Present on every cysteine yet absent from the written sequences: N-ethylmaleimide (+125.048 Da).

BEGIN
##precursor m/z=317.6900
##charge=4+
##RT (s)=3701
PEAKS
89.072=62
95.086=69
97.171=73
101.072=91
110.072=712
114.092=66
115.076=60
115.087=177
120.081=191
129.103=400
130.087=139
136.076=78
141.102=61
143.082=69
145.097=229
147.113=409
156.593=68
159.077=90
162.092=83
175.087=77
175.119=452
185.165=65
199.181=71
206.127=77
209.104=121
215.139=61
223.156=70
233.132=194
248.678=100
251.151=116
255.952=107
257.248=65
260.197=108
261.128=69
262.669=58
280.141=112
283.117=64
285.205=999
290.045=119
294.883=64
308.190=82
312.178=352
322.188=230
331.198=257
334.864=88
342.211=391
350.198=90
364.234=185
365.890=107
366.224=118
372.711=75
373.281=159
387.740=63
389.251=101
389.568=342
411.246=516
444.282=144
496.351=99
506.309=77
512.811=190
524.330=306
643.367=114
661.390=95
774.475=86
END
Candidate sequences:
- TAAHLLHIVHR: 0.99
Modifications: none
Chemical formula: C57H94N20O13
Calculated mass: 1266.7309 Da
Intensity explained: 54%
Backbone bonds with an ion: 10 of 10
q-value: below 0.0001
Protein match: Nucleolar complex protein 1 (Noc1, Q9VTE6)
Position in protein: 623-633
Species: Drosophila melanogaster
Neutral mass: 1266.731 Da
Order not fixed by the main ion series: none
Explained peaks: {"y(1)": 175.119, "y(2)": 312.178, "y(2)^2": 156.593, "y(3)": 411.246, "y(3)^2": 206.127, "y(4)": 524.330, "y(4)^2": 262.669, "y(5)": 661.390, "y(5)^2": 331.198, "y(6)": 774.475, "y(6)^2": 387.740, "y(7)^2": 444.282, "y(8)^2": 512.811, "y(8)^3": 342.211, "y(9)^3": 365.890, "y(10)^3": 389.568, "b(7)^2": 372.711, "a(2)": 145.097, "int. AA-CO": 115.087, "int. AA": 143.082, "int. AH": 209.104, "int. HL-CO": 223.156, "int. HL": 251.151, "int. AAH": 280.141, "int. AHL": 322.188, "int. HLL": 364.234, "immonium H": 110.072, "y(9)^3+i": 366.224}

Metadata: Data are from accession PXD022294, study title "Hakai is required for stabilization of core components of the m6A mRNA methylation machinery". Derived from Drosophila melanogaster. Conditions of this sample: strain: S2R+; material: cells; genotype: control knockdown (lacZ dsRNA). The proteins had been digested by trypsin. Spectra were acquired by HCD fragmentation; the instrument was Q Exactive Plus.